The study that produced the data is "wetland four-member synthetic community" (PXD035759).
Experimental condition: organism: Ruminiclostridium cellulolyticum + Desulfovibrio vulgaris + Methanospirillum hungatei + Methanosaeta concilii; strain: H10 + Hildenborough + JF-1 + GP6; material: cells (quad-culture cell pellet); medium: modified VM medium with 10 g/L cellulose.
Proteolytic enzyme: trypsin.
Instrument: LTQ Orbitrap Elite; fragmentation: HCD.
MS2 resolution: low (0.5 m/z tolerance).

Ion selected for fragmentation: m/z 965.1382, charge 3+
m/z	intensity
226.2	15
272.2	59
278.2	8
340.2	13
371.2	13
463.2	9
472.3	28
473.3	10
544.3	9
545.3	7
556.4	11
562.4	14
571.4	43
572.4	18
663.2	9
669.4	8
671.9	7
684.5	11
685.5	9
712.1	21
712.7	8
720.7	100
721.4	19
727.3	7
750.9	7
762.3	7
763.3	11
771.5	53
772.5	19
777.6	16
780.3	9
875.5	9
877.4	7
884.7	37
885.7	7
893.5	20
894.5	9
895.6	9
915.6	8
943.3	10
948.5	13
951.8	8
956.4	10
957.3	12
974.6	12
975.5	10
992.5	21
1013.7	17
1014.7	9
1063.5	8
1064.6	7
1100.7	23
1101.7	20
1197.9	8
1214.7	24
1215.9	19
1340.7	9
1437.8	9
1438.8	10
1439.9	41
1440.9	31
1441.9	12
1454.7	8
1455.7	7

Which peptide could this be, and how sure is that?
SSGNTDSMLVANYNPQNSEISIVTVPR [99%]

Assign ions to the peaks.
720.7 -> y_13++; 272.2 -> y_2; 771.5 -> y_7; 571.4 -> y_5; 1439.9 -> y_13; 884.7 -> y_8; 1440.9 -> y_13 13C; 472.3 -> y_4; 1214.7 -> y_11; 1100.7 -> y_10; 992.5 -> b_10; 893.5 -> b_9; 1101.7 -> y_10 13C; 1215.9 -> y_11 13C; 772.5 -> y_7 13C; 572.4 -> y_5 13C; 1013.7 -> y_9; 777.6 -> y_14++; 562.4 -> b_6; 371.2 -> y_3; 974.6 -> b_10-H2O; 763.3 -> b_8-NH3; 684.5 -> y_6; 473.3 -> y_4 13C; 875.5 -> b_9-H2O; 544.3 -> b_6-H2O; 1014.7 -> y_9 13C; 894.5 -> b_9 13C; 780.3 -> b_8; 1340.7 -> b_13; 1063.5 -> b_11; 1454.7 -> b_14; 1197.9 -> y_11-NH3; 951.8 -> y_17++; 1455.7 -> b_14 13C; 762.3 -> b_8-H2O; 885.7 -> y_8 13C; 1064.6 -> b_11 13C; 671.9 -> y_12++

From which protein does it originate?
Cell envelope-related transcriptional attenuator (Ccel_0666, B8I7C2, Ruminiclostridium cellulolyticum), residues 67 to 93.

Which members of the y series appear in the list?
y2, y3, y4, y5, y6, y7, y8, y9, y10, y11, y12, y13, y14 and y17.

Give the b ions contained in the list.
b6, b8, b9, b10, b11, b13 and b14.

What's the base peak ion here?
Identity of m/z 720.7: y_13++ - the last 13 residues (PQNSEISIVTVPR), charge 2+.